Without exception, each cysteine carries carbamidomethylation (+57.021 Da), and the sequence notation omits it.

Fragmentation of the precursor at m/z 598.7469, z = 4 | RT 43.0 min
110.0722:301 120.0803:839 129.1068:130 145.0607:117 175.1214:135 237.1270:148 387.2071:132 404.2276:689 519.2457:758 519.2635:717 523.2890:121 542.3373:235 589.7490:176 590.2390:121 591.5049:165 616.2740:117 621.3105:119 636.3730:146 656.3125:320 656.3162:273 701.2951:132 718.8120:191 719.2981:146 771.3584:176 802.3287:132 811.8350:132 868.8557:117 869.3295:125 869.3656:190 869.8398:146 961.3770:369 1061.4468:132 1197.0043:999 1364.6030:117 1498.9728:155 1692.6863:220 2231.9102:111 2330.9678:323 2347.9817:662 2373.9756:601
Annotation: 175.1214 [y1 +R], 404.2276 [y3 +QT], 519.2457 [y4 +D], 656.3125 [y5 +H], 145.0607 [b2 +GS], 718.8120 [b12^2], 868.8557 [b15^2 +AND], 387.2071 [y3-NH3], 802.3287 [b14-H2O^2], 110.0722 [Imm-H], 120.0803 [Imm-F]
Top candidate: GSFSIQYTYHVDANDHDQTR + a potassium ion in place of a proton (+37.956 Da) (site open)
Chance of being right: 40%
Competing matches: none of these - 60%
Precursor neutral mass: 2390.958 Da

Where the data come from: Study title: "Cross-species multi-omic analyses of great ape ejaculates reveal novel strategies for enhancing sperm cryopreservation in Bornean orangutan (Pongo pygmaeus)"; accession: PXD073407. Organisms in this study: Pan troglodytes and Pongo pygmaeus. Recorded for this sample: material: seminal plasma. Digestion was done with trypsin. These spectra were measured on Orbitrap Fusion.